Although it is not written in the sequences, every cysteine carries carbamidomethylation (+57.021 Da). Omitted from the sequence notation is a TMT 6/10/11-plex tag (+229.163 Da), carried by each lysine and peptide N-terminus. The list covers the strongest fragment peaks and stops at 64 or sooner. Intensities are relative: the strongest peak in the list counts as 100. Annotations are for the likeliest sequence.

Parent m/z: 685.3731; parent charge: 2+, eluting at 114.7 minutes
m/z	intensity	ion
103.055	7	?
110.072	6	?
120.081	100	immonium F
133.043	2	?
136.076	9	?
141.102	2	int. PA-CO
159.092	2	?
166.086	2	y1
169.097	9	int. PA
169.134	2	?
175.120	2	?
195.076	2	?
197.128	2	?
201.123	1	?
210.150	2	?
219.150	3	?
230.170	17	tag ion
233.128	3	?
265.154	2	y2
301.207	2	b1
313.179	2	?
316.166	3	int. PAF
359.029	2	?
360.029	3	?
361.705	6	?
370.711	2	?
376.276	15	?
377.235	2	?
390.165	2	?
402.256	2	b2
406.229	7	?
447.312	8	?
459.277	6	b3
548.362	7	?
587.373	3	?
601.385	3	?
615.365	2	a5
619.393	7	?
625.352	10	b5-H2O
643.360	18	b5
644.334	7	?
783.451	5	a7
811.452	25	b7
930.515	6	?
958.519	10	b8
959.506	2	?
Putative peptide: ATGPSPAFFVF
Confidence: 0.99
Could also be: none close
Formula: C65[13C]4H97N12[15N]O16
Calculated monoisotopic mass: 1368.7281 Da
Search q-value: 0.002
Taxon: Felis catus
Measured neutral mass: 1368.732 Da
Peptide ends: one end was not made by the enzyme

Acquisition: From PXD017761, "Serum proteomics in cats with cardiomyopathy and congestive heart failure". Taxonomy: Felis catus. Sample conditions: material: serum. The proteins underwent trypsin digestion. The instrument in this experiment was Q Exactive.